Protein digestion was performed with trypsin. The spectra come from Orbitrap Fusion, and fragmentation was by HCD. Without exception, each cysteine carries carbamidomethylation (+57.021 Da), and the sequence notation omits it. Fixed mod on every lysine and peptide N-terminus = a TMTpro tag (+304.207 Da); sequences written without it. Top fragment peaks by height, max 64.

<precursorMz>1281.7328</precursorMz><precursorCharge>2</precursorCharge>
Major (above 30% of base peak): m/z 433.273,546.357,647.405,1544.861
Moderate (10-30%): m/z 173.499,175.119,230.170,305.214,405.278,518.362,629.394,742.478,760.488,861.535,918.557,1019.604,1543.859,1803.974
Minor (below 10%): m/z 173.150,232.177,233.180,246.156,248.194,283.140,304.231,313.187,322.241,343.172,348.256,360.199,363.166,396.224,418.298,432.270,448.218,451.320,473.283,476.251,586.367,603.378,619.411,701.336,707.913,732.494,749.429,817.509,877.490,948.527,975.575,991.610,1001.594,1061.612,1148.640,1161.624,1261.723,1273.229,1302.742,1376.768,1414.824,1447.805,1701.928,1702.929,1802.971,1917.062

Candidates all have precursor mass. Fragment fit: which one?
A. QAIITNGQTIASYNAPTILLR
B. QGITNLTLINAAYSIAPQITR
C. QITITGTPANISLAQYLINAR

Best fit: C
b and y ion matches: 2 for A, 3 for B and 22 for C.

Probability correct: 0.99
Marked peaks:
y1	175.119
y2	246.156
int. PAN	283.140
tag ion	305.214
int. LAQ	313.187
y3-NH3	343.172
y3	360.199
int. AQY	363.166
int. PANI	396.224
a1	405.278
b1	433.273
y4	473.283
int. LAQY	476.251
a2	518.362
b2	546.357
y5	586.367
a3	619.411
b3-H2O	629.394
b3	647.405
a4	732.494
b4-H2O	742.478
y6	749.429
b4	760.488
b5	861.535
y7	877.490
b6	918.557
y8	948.527
a7	991.610
b7-H2O	1001.594
b7	1019.604
y9	1061.612
y10	1148.640
y11	1261.723
precursor-NH3^2	1273.229
b11	1414.824
y14	1543.859
y16	1701.928
y16 M+1	1702.929
y17	1802.971